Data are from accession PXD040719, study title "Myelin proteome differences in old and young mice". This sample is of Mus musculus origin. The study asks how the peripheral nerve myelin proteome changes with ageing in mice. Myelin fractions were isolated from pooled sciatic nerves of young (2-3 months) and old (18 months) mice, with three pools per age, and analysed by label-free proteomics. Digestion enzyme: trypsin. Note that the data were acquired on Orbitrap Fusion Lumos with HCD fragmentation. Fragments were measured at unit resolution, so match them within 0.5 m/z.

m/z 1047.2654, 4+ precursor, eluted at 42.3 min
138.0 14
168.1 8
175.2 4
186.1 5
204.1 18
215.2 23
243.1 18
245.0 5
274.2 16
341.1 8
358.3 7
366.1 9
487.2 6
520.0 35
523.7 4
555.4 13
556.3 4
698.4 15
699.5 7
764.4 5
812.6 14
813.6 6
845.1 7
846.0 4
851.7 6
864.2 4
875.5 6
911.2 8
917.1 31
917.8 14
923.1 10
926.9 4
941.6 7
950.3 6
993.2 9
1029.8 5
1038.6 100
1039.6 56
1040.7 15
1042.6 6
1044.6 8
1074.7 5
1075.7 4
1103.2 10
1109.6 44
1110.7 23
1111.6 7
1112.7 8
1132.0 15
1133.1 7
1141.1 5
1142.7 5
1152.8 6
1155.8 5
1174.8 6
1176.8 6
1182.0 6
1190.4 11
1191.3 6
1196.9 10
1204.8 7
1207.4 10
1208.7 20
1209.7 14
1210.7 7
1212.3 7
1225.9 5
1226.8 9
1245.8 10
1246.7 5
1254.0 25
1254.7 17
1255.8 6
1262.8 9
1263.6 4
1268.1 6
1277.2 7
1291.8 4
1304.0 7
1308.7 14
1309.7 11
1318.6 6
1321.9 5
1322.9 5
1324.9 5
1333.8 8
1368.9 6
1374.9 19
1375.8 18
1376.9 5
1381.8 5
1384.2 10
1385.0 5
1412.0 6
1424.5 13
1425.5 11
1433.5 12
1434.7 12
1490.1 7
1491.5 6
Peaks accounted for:
y(1) 175.2
y(2) 274.2
y(6) 698.4
y(7) 812.6
y(8) 941.6
y(9) 1038.6
y(9)(2+) 520.0
y(10) 1109.6
y(10)(2+) 555.4
y(11) 1208.7
y(12) 1321.9
y(22)(2+) 1212.3
b(2) 243.1
b(3) 358.3
b(4) 487.2
b(7) 764.4
b(24)(3+) 923.1
b(25)(2+) 1433.5
b(24)-H2O(2+) 1374.9
a(2) 215.2
y(6) isotope 699.5
y(7) isotope 813.6
y(9) isotope 1039.6
y(10) isotope 1110.7
y(11) isotope 1209.7
Sequence: LEDEGGYFCQLYTEDTHHQIATLTVLVAPENPVVEVR (confident)
Modifications: none
Precursor error: -1.0 ppm
Explained intensity: 44%
Species: Mus musculus
Neutral mass: 4185.032 Da
Order taken from the database: L1-E2, G5-Y7, F8-D15, T16-T24, P32-E35